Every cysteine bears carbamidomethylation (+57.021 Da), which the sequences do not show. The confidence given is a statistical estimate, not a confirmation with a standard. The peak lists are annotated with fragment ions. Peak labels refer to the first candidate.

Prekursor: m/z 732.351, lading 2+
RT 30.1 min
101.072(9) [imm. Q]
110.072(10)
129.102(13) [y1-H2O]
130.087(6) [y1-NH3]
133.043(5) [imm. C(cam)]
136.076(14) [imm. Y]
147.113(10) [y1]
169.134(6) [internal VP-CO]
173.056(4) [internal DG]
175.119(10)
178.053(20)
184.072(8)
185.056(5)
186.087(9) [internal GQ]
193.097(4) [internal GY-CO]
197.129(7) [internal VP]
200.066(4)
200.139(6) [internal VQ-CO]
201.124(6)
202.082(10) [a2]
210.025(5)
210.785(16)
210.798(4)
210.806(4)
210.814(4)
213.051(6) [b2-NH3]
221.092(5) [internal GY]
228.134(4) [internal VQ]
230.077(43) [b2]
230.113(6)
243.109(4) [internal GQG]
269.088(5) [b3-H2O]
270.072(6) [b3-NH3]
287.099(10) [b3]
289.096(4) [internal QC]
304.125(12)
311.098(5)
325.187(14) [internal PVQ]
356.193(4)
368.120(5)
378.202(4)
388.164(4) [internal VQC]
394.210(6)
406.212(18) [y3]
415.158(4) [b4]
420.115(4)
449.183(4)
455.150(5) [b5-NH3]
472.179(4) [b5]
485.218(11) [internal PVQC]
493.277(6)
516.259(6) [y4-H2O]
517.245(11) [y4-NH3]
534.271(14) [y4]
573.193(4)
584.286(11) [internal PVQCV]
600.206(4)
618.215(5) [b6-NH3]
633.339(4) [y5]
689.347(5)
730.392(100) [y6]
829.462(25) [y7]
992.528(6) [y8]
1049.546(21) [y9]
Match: NDGQGYVPVQCVK [99%]
Monoisotopic mass: 1462.6875 Da
Intensity explained: 73%
Bond coverage: 10 of 12
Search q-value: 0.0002
Neutral mass: 1462.687 Da
Order not shown by the fragments: N1-D2, C11-V12

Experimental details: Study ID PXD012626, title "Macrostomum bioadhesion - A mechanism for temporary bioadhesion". Sample species: Macrostomum lignano. Conditions of this sample: strain: DV1; material: tail tissue; extract: deglycosylated. Digestion protease: trypsin. Acquisition: HCD on Q Exactive.